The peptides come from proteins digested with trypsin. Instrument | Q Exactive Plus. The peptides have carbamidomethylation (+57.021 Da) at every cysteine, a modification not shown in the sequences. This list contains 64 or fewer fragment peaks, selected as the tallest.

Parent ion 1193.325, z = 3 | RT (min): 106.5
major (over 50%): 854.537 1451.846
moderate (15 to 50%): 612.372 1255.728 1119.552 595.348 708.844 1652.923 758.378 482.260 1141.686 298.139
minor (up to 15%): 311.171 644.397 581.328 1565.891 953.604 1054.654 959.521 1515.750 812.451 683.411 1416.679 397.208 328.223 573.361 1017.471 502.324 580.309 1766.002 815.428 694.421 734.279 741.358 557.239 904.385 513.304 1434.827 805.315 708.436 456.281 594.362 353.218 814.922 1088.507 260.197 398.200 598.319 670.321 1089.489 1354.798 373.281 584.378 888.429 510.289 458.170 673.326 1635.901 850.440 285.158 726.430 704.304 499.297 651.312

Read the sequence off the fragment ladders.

Precursor (3+) at m/z 1193.325: neutral mass 3576.953 Da.

y ladder (C-terminus first), start = water + proton (19.018):
y2 260.197: +241.179 = a gap that fits K + L/I (order open)
y3 373.281: +113.084 = L/I
y4 502.324: +129.043 = E
y5 573.361: +71.037 = A
y6 644.397: +71.036 = A
y8 854.537: +210.140 = a gap that fits L/I + P (order open)
y9 953.604: +99.067 = V
y10 1054.654: +101.050 = T
y11 1141.686: +87.032 = S
y12 1255.728: +114.042 = N
y13 1354.798: +99.070 = V
y14 1451.846: +97.048 = P
y15 1565.891: +114.045 = N
y16 1652.923: +87.032 = S
y17 1766.002: +113.079 = L/I
The gap from the last y ion to the whole peptide (MH+) is 1811.96, which corresponds to an unread stretch

b series | from N-terminus | start H+ (1.007):
b? 328.223: +327.216 = an unread stretch
b? 456.281: +128.058 = Q
b? 513.304: +57.023 = G
b? 612.372: +99.068 = V
b? 683.411: +71.039 = A
b? 812.451: +129.040 = E
b? 959.521: +147.070 = F
b? 1119.552: +160.031 = C(+57.02)
b? 1416.679: +297.127 = an unread stretch
b? 1515.750: +99.071 = V

The complement of y 1766.002 lies 297.22 from b 1515.750: an unread stretch

Reading, N- to C-terminus: [327.216]QGVAEFC[297.127]V[297.22]LSNPVNSTV[210.140]AAEL[241.179] (unresolved stretches are given as masses). Any L could be I.

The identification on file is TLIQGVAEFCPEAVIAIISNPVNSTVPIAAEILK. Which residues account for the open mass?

327.216 = TLI (calculated 327.216)
297.127 = PEA (calculated 297.132)
297.22 = IAI (calculated 297.205)
210.140 = PI (calculated 210.137)
241.179 = LK (calculated 241.179)
Calculated mass 3576.948 Da; observed 3576.953 Da.

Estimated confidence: very strong
Peak labels: 260.197 = y2, 285.158 = internal QGV, 298.139 = internal PEA, 311.171 = internal NPV, 328.223 = b3, 353.218 = internal PIAA, 373.281 = y3, 397.208 = internal PEAV, 456.281 = b4, 458.170 = internal CPEA, 482.260 = internal PIAAE, 502.324 = y4, 510.289 = internal PEAVI, 513.304 = b5, 573.361 = y5, 581.328 = internal PEAVIA, 584.378 = a6, 594.362 = b6-H2O, 595.348 = b6-NH3, 598.319 = internal PVNSTV, 612.372 = b6, 644.397 = y6, 683.411 = b7, 726.430 = y14++, 812.451 = b8, 854.537 = y8, 953.604 = y9, 959.521 = b9, 1054.654 = y10, 1119.552 = b10, 1141.686 = y11, 1255.728 = y12, 1354.798 = y13, 1416.679 = b13, 1434.827 = y14-NH3, 1451.846 = y14, 1515.750 = b14, 1565.891 = y15, 1635.901 = y16-NH3, 1652.923 = y16, 1766.002 = y17